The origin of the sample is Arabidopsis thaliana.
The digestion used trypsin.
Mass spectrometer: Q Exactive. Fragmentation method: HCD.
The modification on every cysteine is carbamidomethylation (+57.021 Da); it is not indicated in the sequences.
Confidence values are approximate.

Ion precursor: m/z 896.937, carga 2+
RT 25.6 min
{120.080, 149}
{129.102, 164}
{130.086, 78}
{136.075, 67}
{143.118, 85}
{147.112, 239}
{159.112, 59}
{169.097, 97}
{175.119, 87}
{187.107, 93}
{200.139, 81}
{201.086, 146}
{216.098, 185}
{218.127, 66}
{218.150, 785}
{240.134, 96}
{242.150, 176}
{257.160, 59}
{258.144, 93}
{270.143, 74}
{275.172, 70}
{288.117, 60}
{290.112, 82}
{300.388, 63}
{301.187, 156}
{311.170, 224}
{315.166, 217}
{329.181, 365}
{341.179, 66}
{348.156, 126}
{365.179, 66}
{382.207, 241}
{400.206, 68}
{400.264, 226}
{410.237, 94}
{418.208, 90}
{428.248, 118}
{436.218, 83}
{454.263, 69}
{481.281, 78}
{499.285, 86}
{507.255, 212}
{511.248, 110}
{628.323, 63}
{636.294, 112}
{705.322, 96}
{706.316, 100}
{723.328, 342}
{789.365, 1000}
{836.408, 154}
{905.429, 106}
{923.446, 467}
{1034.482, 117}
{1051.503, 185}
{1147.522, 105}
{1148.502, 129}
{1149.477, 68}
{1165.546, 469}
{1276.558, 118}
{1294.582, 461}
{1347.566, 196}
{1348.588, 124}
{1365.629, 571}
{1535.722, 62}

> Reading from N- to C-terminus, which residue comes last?
Lysine, written K.

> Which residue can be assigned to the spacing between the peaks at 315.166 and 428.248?
The two peaks differ by 113.082; this matches leucine or isoleucine (L/I), residue mass 113.084.

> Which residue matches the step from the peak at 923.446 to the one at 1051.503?
The distance between the peaks is 128.057, which fits the residue mass of glutamine (Q), 128.059.

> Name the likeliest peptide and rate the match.
VSAGLAENQSLSEAW[Dioxidation]AK
Probability correct: 90%

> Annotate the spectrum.
129.102 -> y1-H2O | 130.086 -> y1-NH3 | 147.112 -> y1 | 159.112 -> a2 | 169.097 -> b2-H2O | 187.107 -> b2 | 200.139 -> y2-H2O | 201.086 -> internal AE | 216.098 -> internal QS | 218.150 -> y2 | 240.134 -> b3-H2O | 242.150 -> internal AGL | 258.144 -> b3 | 288.117 -> internal SEA | 290.112 -> internal AW[Dioxidation] | 311.170 -> internal QSL-H2O | 315.166 -> b4 | 329.181 -> internal QSL | 410.237 -> b5-H2O | 418.208 -> y3-H2O | 428.248 -> b5 | 436.218 -> y3 | 481.281 -> b6-H2O | 499.285 -> b6 | 507.255 -> y4 | 628.323 -> b7 | 636.294 -> y5 | 705.322 -> y6-H2O | 723.328 -> y6 | 836.408 -> y7 | 905.429 -> y8-H2O | 923.446 -> y8 | 1034.482 -> y9-NH3 | 1051.503 -> y9 | 1147.522 -> y10-H2O | 1165.546 -> y10 | 1294.582 -> y11 | 1348.588 -> y12-NH3 | 1365.629 -> y12 | 1535.722 -> y14